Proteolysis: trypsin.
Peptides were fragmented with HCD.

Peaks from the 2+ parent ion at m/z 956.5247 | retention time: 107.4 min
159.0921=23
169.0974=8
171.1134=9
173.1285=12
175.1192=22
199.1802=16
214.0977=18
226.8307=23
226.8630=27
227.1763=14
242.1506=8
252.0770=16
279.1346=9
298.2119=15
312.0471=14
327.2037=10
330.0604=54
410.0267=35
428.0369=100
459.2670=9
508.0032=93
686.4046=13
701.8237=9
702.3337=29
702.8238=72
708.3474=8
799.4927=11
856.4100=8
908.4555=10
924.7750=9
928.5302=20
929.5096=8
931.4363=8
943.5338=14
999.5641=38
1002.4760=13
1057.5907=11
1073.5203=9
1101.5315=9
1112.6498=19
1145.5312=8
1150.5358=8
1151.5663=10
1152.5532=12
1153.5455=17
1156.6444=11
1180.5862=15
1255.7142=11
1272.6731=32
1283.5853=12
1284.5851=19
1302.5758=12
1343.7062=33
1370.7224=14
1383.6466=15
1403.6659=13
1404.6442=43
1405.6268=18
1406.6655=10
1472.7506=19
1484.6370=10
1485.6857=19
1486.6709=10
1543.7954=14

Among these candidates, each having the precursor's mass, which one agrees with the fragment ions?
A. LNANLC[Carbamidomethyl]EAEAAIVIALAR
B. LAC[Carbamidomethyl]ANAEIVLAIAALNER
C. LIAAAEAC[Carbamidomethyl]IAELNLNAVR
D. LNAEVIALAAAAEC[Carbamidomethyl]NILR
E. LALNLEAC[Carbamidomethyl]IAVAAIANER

Option C.

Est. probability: 99%
Explained peaks:
y1 +R 175.12
y4 +NAV 459.27
y6 +NL 686.40
y7 +L 799.49
y8 +E 928.53
y9 +A 999.56
y10 +I 1112.65
y11 +C[Carbamidomethyl] 1272.67
y12 +A 1343.71
y13 +E 1472.75
y14 +A 1543.80
b2 +LI 227.18
b3 +A 298.21
a2 199.18
internal IAAA 327.20